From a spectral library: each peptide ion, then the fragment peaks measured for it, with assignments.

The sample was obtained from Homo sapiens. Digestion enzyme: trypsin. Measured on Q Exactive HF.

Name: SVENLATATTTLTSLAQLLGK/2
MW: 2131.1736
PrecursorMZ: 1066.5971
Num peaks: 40
159.113 49 a2
187.108 53 b2
204.134 53 y2
226.082 23 internal-EN-H2O
228.134 33 internal-NL
244.093 57 internal-EN
316.151 23 b3
317.217 36 y3
339.165 24 internal-ENL-H2O
357.175 33 internal-ENL
412.182 21 b4-H2O
430.193 56 b4
430.300 40 y4
498.253 21
515.284 27 a5
525.268 29 b5-H2O
526.252 34 b5-NH3
541.333 20 y5-NH3
543.278 67 b5
558.364 37 y5
569.294 34
597.289 20 b6-NH3
614.325 24
629.398 57 y6
680.322 21
747.362 20
768.382 21 b8-H2O
829.513 43 y8
930.558 58 y9
1043.651 34 y10
1144.695 49 y11
1172.562 28
1233.662 24
1243.590 45
1245.750 54 y12
1346.790 100 y13
1356.675 21
1417.825 73 y14
1518.870 98 y15
1589.905 64 y16
Certainty: 99%

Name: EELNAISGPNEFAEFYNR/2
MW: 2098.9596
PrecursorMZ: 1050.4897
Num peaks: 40
175.119 7 y1
186.087 6 internal-NA
228.134 12 internal-LN
231.096 5 a2
241.082 4 b2-H2O
259.092 14 b2
285.108 3
289.161 6 y2
299.171 15 internal-LNA
354.166 6 b3-H2O
367.234 4
372.176 7 b3
410.203 3
423.189 4
428.213 5 internal-ELNA
444.171 4
452.223 8 y3
468.211 7 b4-H2O
469.194 4 b4-NH3
486.218 4 b4
512.235 5
529.263 3 a5
539.245 26 b5-H2O
540.236 9
557.256 19 b5
599.292 15 y4
625.320 5
670.341 3 b6
728.338 7 y5
799.371 9 y6
946.445 12 y7
1075.482 4 y8
1286.579 26 y10
1343.602 44 y11
1412.629 5 y12-H2O
1413.607 7 y12-NH3
1430.632 100 y12
1543.721 25 y13
1614.751 10 y14
1728.785 4 y15
Certainty: 99%

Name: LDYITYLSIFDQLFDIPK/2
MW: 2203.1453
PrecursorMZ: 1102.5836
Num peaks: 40
147.113 20 y1
201.124 17 a2
226.154 23 y2-H2O
229.118 32 b2
242.151 10 internal-QL
244.092 20 internal-DQ
244.165 100 y2
247.108 9 internal-TY-H2O
249.160 25 internal-YI-CO
265.118 18 internal-TY
277.154 18 internal-YI
279.097 16 internal-DY
357.248 19 y3
360.192 26 internal-YIT-H2O
378.202 23 internal-YIT
391.160 22 internal-FDQ
392.182 87 b3
472.275 15 y4
475.219 44
493.229 24 internal-DYIT
504.243 25 internal-IFDQ
505.265 10 b4
588.299 19 b5-H2O
606.310 20 b5
638.280 21
686.346 17
704.358 10
751.363 20 b6-H2O
766.333 19
769.379 17 b6
860.482 17 y7
879.422 21
966.455 17
975.509 10 y8
1079.539 17
1122.576 40 y9
1322.707 59 y11
1435.768 23 y12
1598.832 16 y13
1699.862 21
Certainty: 99%

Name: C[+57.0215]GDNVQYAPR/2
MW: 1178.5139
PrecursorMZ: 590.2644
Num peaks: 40
147.113 22
158.092 13 y1-NH3
169.133 13
175.119 58 y1
216.097 14
217.135 34
218.060 20 b2
245.131 37
255.145 32 y2-NH3
258.144 23
272.172 53 y2
276.156 20
286.149 13
303.178 49
316.170 24
333.086 34 b3
343.209 39 y3
347.193 46
402.109 22
430.100 16 b4-NH3
445.209 10
447.128 17 b4
478.232 12
501.174 13
506.272 65 y4
529.168 15 b5-NH3
536.263 12
572.280 11
573.266 16
617.304 19 y5-NH3
634.332 100 y5
644.314 18
722.334 38
733.403 36 y6
734.396 11
847.440 28 y7
869.405 18
962.474 27 y8
966.445 28
1019.480 20
Certainty: 99%

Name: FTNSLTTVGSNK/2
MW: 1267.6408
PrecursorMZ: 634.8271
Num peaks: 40
147.112 16 y1
159.091 8
171.113 30
175.118 23
176.107 40
201.122 9
202.081 9
221.128 34 a2
234.144 12
243.109 17
245.076 9
249.122 18 b2
251.149 13
258.144 12 internal-TVG
261.155 11 y2
275.124 11
303.961 12
348.186 9 y3
405.209 35 y4
432.185 8 b4-H2O
491.256 10
504.278 16 y5
542.328 100
570.329 10
592.297 9
605.325 24 y6
649.322 12
677.322 28
689.342 5 y7-NH3
706.369 47 y7
744.387 27
763.336 9
764.342 10
819.458 21 y8
857.464 9
881.405 10
906.488 19 y9
1020.526 39 y10
1028.532 13
1099.570 16
Certainty: 99%